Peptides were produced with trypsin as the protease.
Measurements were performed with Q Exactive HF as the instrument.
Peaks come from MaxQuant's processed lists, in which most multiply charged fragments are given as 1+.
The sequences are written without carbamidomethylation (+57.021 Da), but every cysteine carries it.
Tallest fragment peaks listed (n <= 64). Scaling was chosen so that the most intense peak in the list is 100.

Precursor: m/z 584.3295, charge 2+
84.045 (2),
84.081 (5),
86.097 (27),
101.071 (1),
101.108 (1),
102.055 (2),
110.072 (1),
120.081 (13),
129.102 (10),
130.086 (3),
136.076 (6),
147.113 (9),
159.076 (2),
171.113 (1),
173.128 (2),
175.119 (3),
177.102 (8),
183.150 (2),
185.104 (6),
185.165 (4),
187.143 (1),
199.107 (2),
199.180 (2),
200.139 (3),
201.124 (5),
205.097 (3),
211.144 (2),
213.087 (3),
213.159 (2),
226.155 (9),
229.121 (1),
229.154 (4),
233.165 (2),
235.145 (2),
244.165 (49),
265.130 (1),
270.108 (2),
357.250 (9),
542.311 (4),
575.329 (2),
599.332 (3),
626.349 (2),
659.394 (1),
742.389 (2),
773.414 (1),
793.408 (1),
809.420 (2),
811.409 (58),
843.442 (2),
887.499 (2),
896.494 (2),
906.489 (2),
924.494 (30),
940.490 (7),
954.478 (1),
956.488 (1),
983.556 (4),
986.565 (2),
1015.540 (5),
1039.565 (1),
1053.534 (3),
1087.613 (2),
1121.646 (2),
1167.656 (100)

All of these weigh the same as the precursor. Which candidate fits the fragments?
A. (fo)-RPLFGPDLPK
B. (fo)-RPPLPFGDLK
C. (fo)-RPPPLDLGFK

A.

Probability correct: 85%
Annotation: 1167.656 is parent | 811.409 is b_7 | 244.165 is y_2 | 924.494 is b_8 | 86.097 is imm L/I | 120.081 is imm F | 129.102 is y_1-18 | 226.155 is y_2-18 | 147.113 is y_1 | 357.250 is y_3 | 177.102 is int FG-28 | 185.104 is b_1 | 84.081 is imm K-17 | 983.556 is y_9 | 542.311 is b_4 | 599.332 is b_5 | 205.097 is int FG | 213.087 is int PD | 130.086 is y_1-17 | 211.144 is int PL | 183.150 is int PL-28 | 896.494 is a_8 | 626.349 is y_6 | 575.329 is parent-18(2+) | 270.108 is int GPD | 906.489 is b_8-18 | 265.130 is b_2-17 | 773.414 is y_7 | 101.108 is imm K